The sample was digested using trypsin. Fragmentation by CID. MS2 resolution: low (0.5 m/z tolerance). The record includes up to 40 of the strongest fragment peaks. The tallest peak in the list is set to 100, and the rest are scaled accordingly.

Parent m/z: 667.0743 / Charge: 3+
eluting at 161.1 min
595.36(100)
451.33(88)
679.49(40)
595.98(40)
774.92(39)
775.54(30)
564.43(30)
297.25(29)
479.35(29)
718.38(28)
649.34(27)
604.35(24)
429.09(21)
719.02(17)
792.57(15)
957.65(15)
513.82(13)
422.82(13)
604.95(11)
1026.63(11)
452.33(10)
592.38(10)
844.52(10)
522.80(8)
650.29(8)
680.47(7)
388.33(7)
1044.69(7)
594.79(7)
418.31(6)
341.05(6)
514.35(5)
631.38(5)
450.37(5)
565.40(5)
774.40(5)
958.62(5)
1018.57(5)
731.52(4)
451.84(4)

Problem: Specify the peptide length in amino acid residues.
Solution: Residues: 12.

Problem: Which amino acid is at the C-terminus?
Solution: The residue is lysine (K).

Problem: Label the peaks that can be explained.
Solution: 451.33 is y1 +K(tmtpro), 564.43 is y2 +L, 679.49 is y3 +D, 792.57 is y4 +L, 418.31 is b1 +(tmtpro)-L, 731.52 is b4 +AQN, 844.52 is b5 +I, 422.82 is b5^2, 957.65 is b6 +L, 479.35 is b6^2, 1044.69 is b7 +S, 522.80 is b7^2, 604.35 is b8^2 +Y, 718.38 is b10^2 +LD, 774.92 is b11^2 +L, 1026.63 is b7-H2O, 595.36 is b8-H2O^2, 565.40 is y2 isotope, 680.47 is y3 isotope, 958.62 is b6 isotope

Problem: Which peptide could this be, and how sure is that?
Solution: (tmtpro)-LAQNILSYLDLK(tmtpro) [high]

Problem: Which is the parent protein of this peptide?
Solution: BAG family molecular chaperone regulator 5 (BAG5, Q9UL15), residues 430 to 441.

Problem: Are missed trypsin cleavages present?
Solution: The peptide contains none.

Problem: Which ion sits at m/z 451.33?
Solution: The ion at m/z 451.33 is y1, corresponding to the last residue (K), charge 1+.